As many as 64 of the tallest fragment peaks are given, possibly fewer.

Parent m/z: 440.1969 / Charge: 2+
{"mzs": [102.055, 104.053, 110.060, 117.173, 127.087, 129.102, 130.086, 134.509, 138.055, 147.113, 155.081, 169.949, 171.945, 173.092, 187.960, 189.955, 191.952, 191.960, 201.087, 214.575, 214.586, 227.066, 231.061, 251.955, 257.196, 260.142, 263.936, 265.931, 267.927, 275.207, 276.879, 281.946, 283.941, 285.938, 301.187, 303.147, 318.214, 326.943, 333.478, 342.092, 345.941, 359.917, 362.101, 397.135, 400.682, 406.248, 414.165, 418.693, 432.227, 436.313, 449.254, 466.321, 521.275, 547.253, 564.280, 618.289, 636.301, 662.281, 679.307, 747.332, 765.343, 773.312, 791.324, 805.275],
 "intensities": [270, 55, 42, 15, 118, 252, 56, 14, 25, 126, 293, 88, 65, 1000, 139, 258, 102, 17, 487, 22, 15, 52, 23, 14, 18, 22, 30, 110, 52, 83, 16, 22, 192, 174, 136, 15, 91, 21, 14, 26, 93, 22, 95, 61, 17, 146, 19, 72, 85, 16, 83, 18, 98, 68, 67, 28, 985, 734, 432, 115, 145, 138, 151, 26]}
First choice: AEDDMK(carb)K
Confidence in the match: 50%
Could also be: (carb)-AEDDMKK, 20%
Peaks accounted for (top candidate): 147.113 is y1 | 318.214 is y2 | 449.254 is y3 | 564.280 is y4 | 679.307 is y5 | 201.087 is b2 | 129.102 is y1-H2O | 130.086 is y1-NH3 | 301.187 is y2-NH3 | 432.227 is y3-NH3 | 547.253 is y4-NH3 | 662.281 is y5-NH3 | 791.324 is y6-NH3 | 173.092 is a2 | 231.061 is DD internal | 303.147 is MK(carb) internal | 362.101 is DDM internal | 102.055 is immonium E | 104.053 is immonium M

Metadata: The sample analysed here came from Mus musculus. Enzymatic digestion was performed using trypsin. Instrument | Q Exactive.